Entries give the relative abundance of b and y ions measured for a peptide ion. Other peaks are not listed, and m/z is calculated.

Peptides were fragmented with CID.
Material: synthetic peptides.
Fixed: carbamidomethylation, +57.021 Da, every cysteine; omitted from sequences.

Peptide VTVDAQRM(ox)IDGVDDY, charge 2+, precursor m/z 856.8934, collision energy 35
1301.652 = 100 b(12)
1030.535 = 79 b(9)
766.357 = 62 b(14)++
1145.562 = 56 b(10)
651.330 = 35 b(12)++
683.252 = 31 y(6)
708.843 = 25 b(13)++
412.135 = 20 y(3)
601.795 = 19 b(11)++
756.835 = 19 y(13)++
770.416 = 14 b(7)
917.451 = 14 b(8)
1202.583 = 14 b(11)
568.225 = 13 y(5)
1099.472 = 13 y(9)
573.285 = 9 b(10)++
796.336 = 8 y(7)
943.371 = 8 y(8)
1298.568 = 7 y(11)
550.240 = 5 y(9)++
1227.531 = 5 y(10)
1413.595 = 5 y(12)
415.219 = 4 b(4)
614.314 = 4 b(6)
1416.679 = 4 b(13)
297.108 = 3 y(2)
511.203 = 3 y(4)
807.359 = 3 y(14)++
486.256 = 2 b(5)
515.771 = 2 b(9)++
649.788 = 1 y(11)++

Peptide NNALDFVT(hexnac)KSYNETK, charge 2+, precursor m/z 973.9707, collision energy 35
741.341 = 100 y(6)
1173.563 = 51 y(8)
1419.700 = 51 y(10)
869.436 = 47 y(7)
528.241 = 46 b(5)
774.378 = 30 b(7)
300.130 = 28 b(3)
1272.632 = 28 y(9)
654.309 = 26 y(5)
1534.727 = 26 y(11)
491.246 = 22 y(4)
824.409 = 21 y(12)++
859.928 = 21 y(13)++
675.310 = 18 b(6)
413.214 = 12 b(4)
1699.781 = 11 b(13)
767.867 = 10 y(11)++
1456.695 = 10 b(11)
916.949 = 9 y(14)++
850.394 = 6 b(13)++
1293.632 = 6 b(10)
1647.811 = 6 y(12)
710.354 = 5 y(10)++
728.851 = 5 b(11)++
785.873 = 4 b(12)++
1570.738 = 4 b(12)
1718.848 = 3 y(13)
377.203 = 2 y(3)
435.222 = 2 y(7)++
636.820 = 2 y(9)++
647.320 = 2 b(10)++
1078.505 = 2 b(8)
587.285 = 1 y(8)++
900.918 = 1 b(14)++
1800.829 = 1 b(14)

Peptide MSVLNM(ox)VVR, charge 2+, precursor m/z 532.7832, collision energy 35
634.334 = 100 y(5)
747.418 = 85 y(6)
423.747 = 46 y(7)++
846.487 = 39 y(7)
318.148 = 24 b(3)
933.519 = 24 y(8)
274.187 = 17 y(2)
175.119 = 15 y(1)
431.232 = 15 b(4)
520.291 = 15 y(4)
467.263 = 14 y(8)++
373.256 = 12 y(3)
890.447 = 12 b(8)
219.080 = 11 b(2)
374.213 = 8 y(6)++
791.379 = 6 b(7)
545.275 = 3 b(5)
692.311 = 3 b(6)
317.671 = 2 y(5)++

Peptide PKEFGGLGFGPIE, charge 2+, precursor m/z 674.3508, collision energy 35
729.393 = 100 b(7)
933.483 = 90 b(9)
619.309 = 63 y(6)
600.824 = 54 b(12)++
990.504 = 54 b(10)
415.219 = 46 y(4)
846.436 = 35 y(9)
786.414 = 33 b(8)
358.197 = 29 y(3)
502.266 = 19 b(4)
616.309 = 19 b(6)
544.282 = 17 b(11)++
562.287 = 17 y(5)
559.287 = 15 b(5)
1087.557 = 15 b(11)
1200.641 = 15 b(12)
355.198 = 13 b(3)
789.414 = 13 y(8)
993.504 = 13 y(10)
226.155 = 12 b(2)
732.393 = 12 y(7)
1122.547 = 10 y(11)
261.145 = 4 y(2)
1250.642 = 4 y(12)
495.756 = 2 b(10)++

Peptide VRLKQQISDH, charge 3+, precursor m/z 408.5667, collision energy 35
534.812 = 100 b(9)++
497.356 = 69 b(4)
156.077 = 57 y(1)
358.136 = 53 y(3)
471.220 = 45 y(4)
313.211 = 31 b(5)++
369.261 = 22 b(3)
256.177 = 16 b(2)
484.762 = 16 y(8)++
271.104 = 10 y(2)
377.240 = 10 b(6)++
433.782 = 10 b(7)++
599.278 = 10 y(5)
625.414 = 10 b(5)
364.172 = 8 y(6)++
477.298 = 6 b(8)++
562.812 = 6 y(9)++
249.182 = 4 b(4)++
428.220 = 2 y(7)++

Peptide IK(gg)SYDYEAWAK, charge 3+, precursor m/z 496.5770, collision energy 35
475.266 = 100 y(4)
604.309 = 62 y(5)
443.261 = 61 b(3)
384.190 = 44 y(6)++
721.352 = 40 b(5)
361.179 = 28 b(5)++
542.751 = 23 b(8)++
404.229 = 22 y(3)
507.232 = 14 b(7)++
671.309 = 13 b(10)++
767.372 = 12 y(6)
635.791 = 11 b(9)++
884.415 = 11 b(6)
303.666 = 9 b(4)++
606.325 = 9 b(4)
356.229 = 8 b(2)
218.150 = 7 y(2)
687.820 = 7 y(10)++
302.658 = 6 y(5)++
566.751 = 6 y(9)++
441.703 = 5 y(7)++
523.235 = 3 y(8)++
147.113 = 2 y(1)
202.618 = 2 y(3)++
882.399 = 2 y(7)
159.094 = 1 immonium W

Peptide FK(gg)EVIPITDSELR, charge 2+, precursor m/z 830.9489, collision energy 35
930.489 = 100 y(8)
731.409 = 59 b(5)
1043.573 = 21 y(9)
1271.684 = 19 y(11)
618.325 = 12 b(4)
1142.642 = 12 y(10)
519.256 = 8 b(3)
390.214 = 7 b(2)
504.278 = 6 y(4)
619.305 = 5 y(5)
720.352 = 5 y(6)
757.415 = 4 y(12)++
941.545 = 3 b(7)
288.203 = 2 y(2)
471.276 = 2 b(7)++
1042.593 = 2 b(8)
1157.620 = 2 b(9)
571.824 = 1 y(10)++
743.893 = 1 b(12)++
1373.695 = 1 b(11)
1486.779 = 1 b(12)

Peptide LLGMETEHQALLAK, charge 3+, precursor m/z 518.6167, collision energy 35
664.337 = 100 y(12)++
720.879 = 9 y(13)++
227.175 = 6 b(2)
635.827 = 2 y(11)++
570.306 = 1 y(10)++

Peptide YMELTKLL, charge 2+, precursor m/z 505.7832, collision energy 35
716.455 = 100 y(6)
879.464 = 36 b(7)
295.111 = 34 b(2)
587.413 = 28 y(5)
474.329 = 25 y(4)
440.236 = 23 b(7)++
424.154 = 22 b(3)
766.380 = 20 b(6)
245.186 = 13 y(2)
373.281 = 10 y(3)
537.238 = 10 b(4)
638.285 = 8 b(5)
847.496 = 5 y(7)
358.731 = 4 y(6)++
383.694 = 4 b(6)++